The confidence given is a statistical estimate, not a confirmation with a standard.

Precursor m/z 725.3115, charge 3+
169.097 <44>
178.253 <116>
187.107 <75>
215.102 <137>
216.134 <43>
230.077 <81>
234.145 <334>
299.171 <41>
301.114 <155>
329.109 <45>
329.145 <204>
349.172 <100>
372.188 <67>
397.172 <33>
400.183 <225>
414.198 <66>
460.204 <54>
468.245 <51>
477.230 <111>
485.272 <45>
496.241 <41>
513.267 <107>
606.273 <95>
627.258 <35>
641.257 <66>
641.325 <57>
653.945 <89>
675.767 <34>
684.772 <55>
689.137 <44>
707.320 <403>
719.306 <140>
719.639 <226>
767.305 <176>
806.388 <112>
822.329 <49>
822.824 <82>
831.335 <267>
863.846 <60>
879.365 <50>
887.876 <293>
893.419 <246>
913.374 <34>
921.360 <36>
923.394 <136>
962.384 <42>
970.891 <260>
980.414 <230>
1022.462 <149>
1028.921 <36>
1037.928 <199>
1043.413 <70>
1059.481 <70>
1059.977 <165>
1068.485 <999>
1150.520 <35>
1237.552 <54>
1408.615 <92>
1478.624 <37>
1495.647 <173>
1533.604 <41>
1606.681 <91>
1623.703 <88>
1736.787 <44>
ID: unassigned

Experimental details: Organism: Homo sapiens. Cleavage enzyme: trypsin. Which instrument and fragmentation? Orbitrap Fusion Lumos and HCD.